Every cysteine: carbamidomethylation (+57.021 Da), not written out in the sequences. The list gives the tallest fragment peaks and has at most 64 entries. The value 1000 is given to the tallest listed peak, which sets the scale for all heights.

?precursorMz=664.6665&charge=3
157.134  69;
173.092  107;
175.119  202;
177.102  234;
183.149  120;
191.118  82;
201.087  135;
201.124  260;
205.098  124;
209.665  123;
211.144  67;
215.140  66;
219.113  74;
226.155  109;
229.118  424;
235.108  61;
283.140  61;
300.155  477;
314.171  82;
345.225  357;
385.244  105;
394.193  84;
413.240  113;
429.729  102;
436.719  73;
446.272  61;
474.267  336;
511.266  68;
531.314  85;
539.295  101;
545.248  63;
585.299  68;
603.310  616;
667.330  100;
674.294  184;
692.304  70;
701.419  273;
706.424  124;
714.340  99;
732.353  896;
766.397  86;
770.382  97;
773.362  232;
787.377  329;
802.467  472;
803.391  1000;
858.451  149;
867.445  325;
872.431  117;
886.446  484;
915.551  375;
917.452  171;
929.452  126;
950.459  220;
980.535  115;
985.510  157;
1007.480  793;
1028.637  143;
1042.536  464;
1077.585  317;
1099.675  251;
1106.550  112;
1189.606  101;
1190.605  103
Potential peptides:
- LPYHFEVVGFAEEEGLR - firm
Mods: none | Chemical formula: C93H134N22O27 | Precursor mass error: -0.6 ppm | Matched intensity: 68% | Backbone bonds with an ion: 12 of 16 | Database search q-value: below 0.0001 | Protein: Acetylornithine deacetylase/Succinyl-diaminopimelate desuccinylase or related deacylase (H16_A1465, Q0KBM1) | Neutral mass: 1990.978 Da | Residues the ladder does not order: L1-P2, Y3-H4, F5-E6, G15-L16
Explained peaks: int AE-CO = 173.092, y1 = 175.119, int GF-CO = 177.102, a2 = 183.149, int FA-CO = 191.118, int AE = 201.087, int EV-CO = 201.124, int GF = 205.098, b2 = 211.144, int FA = 219.113, int EV = 229.118, int EGL = 300.155, y3 = 345.225, b6++ = 394.193, y4 = 474.267, b4 = 511.266, int PYHF = 545.248, y5-H2O = 585.299, y5 = 603.310, int PYHFE = 674.294, y6-H2O = 714.340, y6 = 732.353, int PYHFEV = 773.362, b6 = 787.377, y7 = 803.391, a7 = 858.451, b7 = 886.446, y8 = 950.459, b8 = 985.510, y9 = 1007.480, b9 = 1042.536, y10 = 1106.550, b10 = 1189.606, b10 isotope = 1190.605

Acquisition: Organism of origin: Cupriavidus necator H16. The sample: strain: H16 (DSM 428); genome: GCA_000009285.2; material: whole cells; setting: chemostat steady state; medium: minimal medium, ammonium limitation (fructose carbon source); dilution rate: 0.25 per hour. The digesting enzyme was trypsin. Setup: Q Exactive HF, HCD.